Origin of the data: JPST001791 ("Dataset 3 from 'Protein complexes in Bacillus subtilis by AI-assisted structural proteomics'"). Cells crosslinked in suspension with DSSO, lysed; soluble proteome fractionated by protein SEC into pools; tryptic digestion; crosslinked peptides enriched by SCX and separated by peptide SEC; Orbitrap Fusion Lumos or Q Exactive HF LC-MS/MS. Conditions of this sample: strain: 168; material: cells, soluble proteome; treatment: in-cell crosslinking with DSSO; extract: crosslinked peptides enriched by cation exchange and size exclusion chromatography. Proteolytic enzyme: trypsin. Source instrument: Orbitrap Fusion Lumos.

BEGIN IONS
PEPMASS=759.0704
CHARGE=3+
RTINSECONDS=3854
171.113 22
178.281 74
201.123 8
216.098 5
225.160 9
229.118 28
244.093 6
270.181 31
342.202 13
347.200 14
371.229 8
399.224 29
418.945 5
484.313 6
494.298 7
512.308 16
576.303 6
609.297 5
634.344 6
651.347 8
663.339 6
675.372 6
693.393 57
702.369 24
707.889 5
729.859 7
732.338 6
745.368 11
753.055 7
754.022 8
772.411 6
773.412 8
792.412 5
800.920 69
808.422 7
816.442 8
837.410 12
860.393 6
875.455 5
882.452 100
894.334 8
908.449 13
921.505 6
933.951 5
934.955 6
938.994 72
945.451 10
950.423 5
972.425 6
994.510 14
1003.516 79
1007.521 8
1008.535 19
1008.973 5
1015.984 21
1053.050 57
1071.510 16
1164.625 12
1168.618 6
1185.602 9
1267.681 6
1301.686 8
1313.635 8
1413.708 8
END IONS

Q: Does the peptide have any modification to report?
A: No, there is none to report.

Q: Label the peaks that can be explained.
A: 693.393 -> y6, 347.200 -> y6++, 808.422 -> y7, 921.505 -> y8, 1008.535 -> y9, 1164.625 -> y11, 1301.686 -> y12, 651.347 -> y12++, 707.889 -> y13++, 772.411 -> y14++, 800.920 -> y15++, 882.452 -> y16++, 938.994 -> y17++, 1003.516 -> y18++, 1053.050 -> y19++, 702.369 -> y19+++, 171.113 -> b2, 270.181 -> b3, 399.224 -> b4, 512.308 -> b5, 675.372 -> b6, 634.344 -> b12++, 792.412 -> y15-NH3++, 994.510 -> y18-H2O++, 494.298 -> b5-H2O, 371.229 -> a4, 484.313 -> a5, 201.123 -> int SL, 229.118 -> int VE, 342.202 -> int IVE

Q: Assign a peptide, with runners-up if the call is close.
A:
1) GIVELYGELHGVSLDPSAYKK (very high)